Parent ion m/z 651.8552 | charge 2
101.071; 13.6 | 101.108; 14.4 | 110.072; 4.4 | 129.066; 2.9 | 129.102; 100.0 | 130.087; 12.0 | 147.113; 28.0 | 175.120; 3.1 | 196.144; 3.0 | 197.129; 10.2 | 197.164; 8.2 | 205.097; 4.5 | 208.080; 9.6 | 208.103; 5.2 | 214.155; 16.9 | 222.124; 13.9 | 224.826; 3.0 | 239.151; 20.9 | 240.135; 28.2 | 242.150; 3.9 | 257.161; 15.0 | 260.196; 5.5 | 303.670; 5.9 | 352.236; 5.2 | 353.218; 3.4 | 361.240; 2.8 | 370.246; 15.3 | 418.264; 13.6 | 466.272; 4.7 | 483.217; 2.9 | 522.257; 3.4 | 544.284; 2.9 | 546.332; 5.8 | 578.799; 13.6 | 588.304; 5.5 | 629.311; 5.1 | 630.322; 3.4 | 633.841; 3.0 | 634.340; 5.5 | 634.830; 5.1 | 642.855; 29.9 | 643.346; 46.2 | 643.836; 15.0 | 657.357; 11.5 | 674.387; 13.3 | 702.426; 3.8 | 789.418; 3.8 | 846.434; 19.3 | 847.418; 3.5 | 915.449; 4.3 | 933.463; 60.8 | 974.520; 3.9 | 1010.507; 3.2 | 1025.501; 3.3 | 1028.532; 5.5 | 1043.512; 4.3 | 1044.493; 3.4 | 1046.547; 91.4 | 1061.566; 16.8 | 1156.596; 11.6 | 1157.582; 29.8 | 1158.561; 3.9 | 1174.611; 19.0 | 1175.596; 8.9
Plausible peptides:
1) KQLSGDQQASLK [99%]
Calculated monoisotopic mass: 1301.6939 Da | Precursor error: +1.5 ppm | Share of listed intensity explained: 79% | Bonds covered: 10 of 11 | Neutral mass: 1301.696 Da | Order not fixed by the main ion series: A9-S10
Fragment ions: [(147.11, "y1"), (260.20, "y2"), (418.26, "y4"), (546.33, "y5"), (674.39, "y6"), (789.42, "y7"), (846.43, "y8"), (933.46, "y9"), (1046.55, "y10"), (1174.61, "y11"), (257.16, "b2"), (370.25, "b3"), (1043.51, "b10"), (522.26, "b10(2+)"), (1156.60, "b11"), (578.80, "b11(2+)"), (129.10, "y1-H2O"), (130.09, "y1-NH3"), (657.36, "y6-NH3"), (915.45, "y9-H2O"), (1028.53, "y10-H2O"), (1157.58, "y11-NH3"), (239.15, "b2-H2O"), (240.14, "b2-NH3"), (352.24, "b3-H2O"), (353.22, "b3-NH3"), (1025.50, "b10-H2O"), (101.11, "a1"), (642.86, "precursor-H2O(2+)"), (643.35, "precursor-NH3(2+)"), (214.16, "internal QL-CO"), (242.15, "internal QL"), (101.07, "imm. Q")]

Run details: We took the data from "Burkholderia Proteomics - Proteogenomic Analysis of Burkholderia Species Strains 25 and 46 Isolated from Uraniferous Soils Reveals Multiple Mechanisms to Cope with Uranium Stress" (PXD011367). The sample under study is from Burkholderia sp. H5.7(2011). Sample conditions: strain: SRS-46; genome: SAMN08567954; material: cells; treatment: uranyl nitrate; dose: 1000 µM uranium; time: 1 day; medium: 4 M medium with 0.04% yeast extract. The enzyme used for digestion was trypsin. Spectra from Q Exactive.